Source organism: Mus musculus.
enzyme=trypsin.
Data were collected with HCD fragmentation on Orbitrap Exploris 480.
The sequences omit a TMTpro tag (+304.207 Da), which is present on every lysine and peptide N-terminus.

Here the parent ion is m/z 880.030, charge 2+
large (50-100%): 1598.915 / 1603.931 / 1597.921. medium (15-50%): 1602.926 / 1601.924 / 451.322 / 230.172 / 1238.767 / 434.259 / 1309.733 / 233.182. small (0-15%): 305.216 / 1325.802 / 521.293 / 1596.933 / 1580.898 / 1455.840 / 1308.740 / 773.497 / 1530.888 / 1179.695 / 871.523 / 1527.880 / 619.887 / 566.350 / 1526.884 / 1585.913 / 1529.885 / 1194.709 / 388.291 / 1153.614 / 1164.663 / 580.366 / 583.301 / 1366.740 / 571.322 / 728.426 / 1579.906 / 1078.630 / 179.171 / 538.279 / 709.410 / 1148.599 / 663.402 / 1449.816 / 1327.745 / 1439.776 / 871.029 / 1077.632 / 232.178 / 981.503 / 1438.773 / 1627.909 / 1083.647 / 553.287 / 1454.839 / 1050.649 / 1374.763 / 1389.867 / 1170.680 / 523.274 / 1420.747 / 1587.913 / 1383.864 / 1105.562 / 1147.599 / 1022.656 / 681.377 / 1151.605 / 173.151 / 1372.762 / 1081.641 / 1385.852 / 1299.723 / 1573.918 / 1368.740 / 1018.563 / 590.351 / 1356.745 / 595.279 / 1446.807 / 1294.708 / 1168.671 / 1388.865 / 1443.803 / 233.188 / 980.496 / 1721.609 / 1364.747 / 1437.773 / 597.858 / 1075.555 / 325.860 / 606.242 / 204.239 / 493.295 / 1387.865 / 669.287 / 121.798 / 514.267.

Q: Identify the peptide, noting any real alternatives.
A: ESPKEEK
Probability correct: 90%

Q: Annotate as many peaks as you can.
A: 305.216 -> intact tag; 434.259 -> b1; 451.322 -> y1; 493.295 -> a2; 521.293 -> b2; 580.366 -> y2; 590.351 -> b5(2+); 619.887 -> y5(2+); 663.402 -> y6(2+); 709.410 -> y3; 871.029 -> precursor-18(2+); 871.523 -> precursor-17(2+); 1022.656 -> a4; 1050.649 -> b4; 1179.695 -> b5; 1238.767 -> y5; 1308.740 -> b6; 1325.802 -> y6